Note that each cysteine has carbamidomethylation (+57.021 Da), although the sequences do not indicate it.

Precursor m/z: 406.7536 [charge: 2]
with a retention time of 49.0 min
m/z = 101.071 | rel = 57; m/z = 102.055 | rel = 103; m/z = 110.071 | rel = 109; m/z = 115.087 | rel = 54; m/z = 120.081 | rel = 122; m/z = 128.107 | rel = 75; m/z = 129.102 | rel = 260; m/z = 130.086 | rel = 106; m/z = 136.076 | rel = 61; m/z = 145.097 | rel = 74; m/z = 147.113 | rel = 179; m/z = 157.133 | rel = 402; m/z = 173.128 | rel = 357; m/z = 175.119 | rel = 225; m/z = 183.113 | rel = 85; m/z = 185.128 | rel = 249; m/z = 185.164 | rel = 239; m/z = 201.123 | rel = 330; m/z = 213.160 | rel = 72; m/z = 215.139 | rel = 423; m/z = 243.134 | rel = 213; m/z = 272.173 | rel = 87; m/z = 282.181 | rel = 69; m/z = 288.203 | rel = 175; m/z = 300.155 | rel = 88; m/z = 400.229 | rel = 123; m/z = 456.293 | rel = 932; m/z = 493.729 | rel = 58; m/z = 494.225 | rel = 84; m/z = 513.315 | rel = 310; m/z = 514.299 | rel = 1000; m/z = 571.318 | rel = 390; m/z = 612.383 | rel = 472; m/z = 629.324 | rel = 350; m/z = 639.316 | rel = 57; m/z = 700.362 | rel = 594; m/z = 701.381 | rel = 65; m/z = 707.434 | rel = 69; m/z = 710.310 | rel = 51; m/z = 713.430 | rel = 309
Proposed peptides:
* VTVLQPR: very high
PTMs: none
Measured neutral mass: 811.493 Da
Residues the ladder does not order: none
Peak identities: 101.07 imm Q | 173.13 a2+ | 175.12 y1+ | 183.11 b2-H2O+ | 201.12 b2+ | 272.17 y2+ | 282.18 b3-H2O+ | 400.23 y3+ | 513.32 y4+ | 612.38 y5+ | 713.43 y6+

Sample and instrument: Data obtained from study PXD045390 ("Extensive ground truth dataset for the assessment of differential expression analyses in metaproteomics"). The protease used was trypsin. The fragmentation method was HCD, and the measurements were made on Orbitrap Exploris 480.